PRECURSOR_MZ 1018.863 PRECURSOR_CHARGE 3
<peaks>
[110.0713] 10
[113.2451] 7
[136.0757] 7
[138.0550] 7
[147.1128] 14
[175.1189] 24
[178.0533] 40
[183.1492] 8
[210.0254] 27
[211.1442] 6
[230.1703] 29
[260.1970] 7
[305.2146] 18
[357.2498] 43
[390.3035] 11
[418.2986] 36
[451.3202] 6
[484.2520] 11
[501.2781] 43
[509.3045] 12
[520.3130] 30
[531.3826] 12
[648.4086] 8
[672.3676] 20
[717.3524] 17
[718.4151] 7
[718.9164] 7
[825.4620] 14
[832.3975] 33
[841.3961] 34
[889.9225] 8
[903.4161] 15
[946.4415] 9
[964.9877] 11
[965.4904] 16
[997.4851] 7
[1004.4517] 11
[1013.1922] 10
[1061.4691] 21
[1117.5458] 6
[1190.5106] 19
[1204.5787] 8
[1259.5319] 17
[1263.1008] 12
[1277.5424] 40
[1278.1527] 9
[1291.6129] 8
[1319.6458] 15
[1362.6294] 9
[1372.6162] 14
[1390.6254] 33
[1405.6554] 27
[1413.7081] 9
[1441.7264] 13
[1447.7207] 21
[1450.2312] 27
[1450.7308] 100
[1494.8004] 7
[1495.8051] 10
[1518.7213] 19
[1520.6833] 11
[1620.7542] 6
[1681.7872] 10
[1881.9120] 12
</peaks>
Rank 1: [TMTpro]-IISAN[Ammonia-loss]GC[Carbamidomethyl]K[TMTpro]VDNSSLTGESEPQTR - moderate
Observed mass: 3053.567 Da
Annotated peaks: 501.28 is y4, 418.30 is b1, 1405.66 is y13, 175.12 is y1, 305.21 is cleaved tag, 717.35 is y6, 903.42 is y8, 825.46 is b10(2+), 531.38 is b2, 1520.68 is y14, 484.25 is y4-NH3, 390.30 is a1, 1013.19 is prec-NH3(3+), 1291.61 is y12, 1204.58 is y11, 718.92 is b8(2+) isotope, 718.42 is b8(2+), 1117.55 is y10

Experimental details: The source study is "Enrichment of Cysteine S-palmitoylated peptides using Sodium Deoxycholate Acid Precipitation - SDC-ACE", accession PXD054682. Species in the dataset: Acyrthosiphon pisum and Mus musculus. Recorded for this sample: material: tissue membrane protein fraction (pooled TMT mix of six tissues); tmt channels: kidney, heart, brain, liver, brown adipose tissue, white adipose tissue (2 replicates each), tissue mixture; extract: SDC-ACE enriched de-palmitoylated peptides; method: TMTpro labelling, high pH RP fractionation, Orbitrap Exploris 480, HCD; fraction: high pH fraction 04. Digestion enzyme: trypsin. How were the ions fragmented? By HCD.